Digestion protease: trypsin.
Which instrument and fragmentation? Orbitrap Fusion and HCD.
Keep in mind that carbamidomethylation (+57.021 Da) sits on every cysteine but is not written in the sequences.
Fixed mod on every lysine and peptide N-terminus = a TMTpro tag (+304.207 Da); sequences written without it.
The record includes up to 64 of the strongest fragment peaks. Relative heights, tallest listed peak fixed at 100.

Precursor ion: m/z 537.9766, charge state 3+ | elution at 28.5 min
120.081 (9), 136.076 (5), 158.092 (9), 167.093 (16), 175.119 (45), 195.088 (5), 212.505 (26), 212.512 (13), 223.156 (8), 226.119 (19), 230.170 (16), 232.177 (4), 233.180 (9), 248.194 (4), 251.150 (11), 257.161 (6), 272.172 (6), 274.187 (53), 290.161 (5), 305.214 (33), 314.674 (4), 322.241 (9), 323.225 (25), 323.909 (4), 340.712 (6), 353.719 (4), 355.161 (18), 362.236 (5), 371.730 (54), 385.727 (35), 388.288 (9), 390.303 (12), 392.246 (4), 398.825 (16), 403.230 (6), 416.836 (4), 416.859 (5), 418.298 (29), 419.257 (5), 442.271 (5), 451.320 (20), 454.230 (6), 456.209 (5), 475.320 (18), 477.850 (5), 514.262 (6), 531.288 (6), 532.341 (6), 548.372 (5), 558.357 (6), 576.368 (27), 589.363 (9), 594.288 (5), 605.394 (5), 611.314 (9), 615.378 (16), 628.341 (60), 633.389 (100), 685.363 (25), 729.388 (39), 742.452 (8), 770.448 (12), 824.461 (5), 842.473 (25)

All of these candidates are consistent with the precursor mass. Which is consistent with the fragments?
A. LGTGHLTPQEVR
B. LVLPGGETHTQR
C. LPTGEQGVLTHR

Answer: A

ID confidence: confident
Annotation:
m/z 175.119: y1
m/z 274.187: y2
m/z 403.230: y3
m/z 531.288: y4
m/z 628.341: y5
m/z 314.674: y5²⁺
m/z 729.388: y6
m/z 842.473: y7
m/z 418.298: b1
m/z 475.320: b2
m/z 576.368: b3
m/z 633.389: b4
m/z 770.448: b5
m/z 385.727: b5²⁺
m/z 442.271: b6²⁺
m/z 158.092: y1-NH3
m/z 257.161: y2-NH3
m/z 514.262: y4-NH3
m/z 611.314: y5-NH3
m/z 824.461: y7-H2O
m/z 558.357: b3-H2O
m/z 615.378: b4-H2O
m/z 390.303: a1
m/z 548.372: a3
m/z 605.394: a4
m/z 742.452: a5
m/z 167.093: int GH-CO
m/z 195.088: int GH
m/z 223.156: int HL-CO
m/z 226.119: int PQ
m/z 251.150: int HL
m/z 355.161: int PQE
m/z 454.230: int PQEV
m/z 456.209: int TPQE
m/z 305.214: tag ion